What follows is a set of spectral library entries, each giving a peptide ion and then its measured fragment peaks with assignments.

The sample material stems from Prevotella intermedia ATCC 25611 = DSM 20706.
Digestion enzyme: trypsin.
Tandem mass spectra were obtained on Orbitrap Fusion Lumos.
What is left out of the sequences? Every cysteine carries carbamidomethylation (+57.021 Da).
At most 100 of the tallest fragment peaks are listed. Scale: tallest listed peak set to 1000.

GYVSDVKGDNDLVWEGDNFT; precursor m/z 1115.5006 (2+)
120.080:398 immonium F
129.102:312
130.065:130
136.075:193 immonium Y
159.091:788 immonium W
170.060:109
173.055:107
193.097:351 a2+
221.092:499 b2+
228.170:112
230.077:276
234.124:386
249.124:167 y2-H2O+
256.108:115
262.119:160
267.134:244 y2+
275.139:148
284.088:107
284.124:133 internal-VSD-H2O
286.154:145
287.098:498 internal-GDN
288.134:119
299.102:187
302.134:149 internal-VSD
316.129:383
320.160:413 b3+
371.136:126
373.151:131 internal-WEG
389.145:214
398.129:263
402.125:145 internal-GDND
406.172:377
407.194:106 b4+
415.195:147 internal-VWE
434.167:429 internal-GDNF
471.151:187
488.177:298 internal-WEGD
500.178:187
504.208:265 b5-H2O+
512.212:121
515.210:152
517.203:140
518.188:310
522.219:308 b5+
530.220:112
535.214:386 y5-H2O+
536.197:150 y5-NH3+
539.190:121
545.198:456
546.187:154
557.197:144
563.211:299
576.265:116
585.193:381
593.297:121
602.220:237
603.276:107 b6-H2O+
614.277:236
621.287:296 b6+
626.279:115
629.220:252
629.288:136
643.304:383
647.231:121
704.265:193
714.377:185
725.352:115
731.275:114
732.261:185
742.372:1000
749.288:381
749.379:151 b7+
806.399:110 b8+
831.340:129
833.316:201
841.441:215
850.340:108 y7-H2O+
851.323:245 y7-NH3+
868.346:550 y7+
921.430:299 b9+
927.400:119
928.448:149
930.407:106
944.430:139
1026.478:148
1035.481:115 b10+
1043.501:246
1057.494:170
1142.556:143
1150.500:443 b11+
1235.582:136 a12+
1236.594:144 a12+ isotope
1246.566:124 b12-NH3+
1263.584:482 b12+
1334.657:160 a13+
1344.637:232 b13-H2O+
1345.634:236 b13-NH3+
1362.652:949 b13+
1548.728:152 b14+
1677.771:204 b15+
Certainty: 99%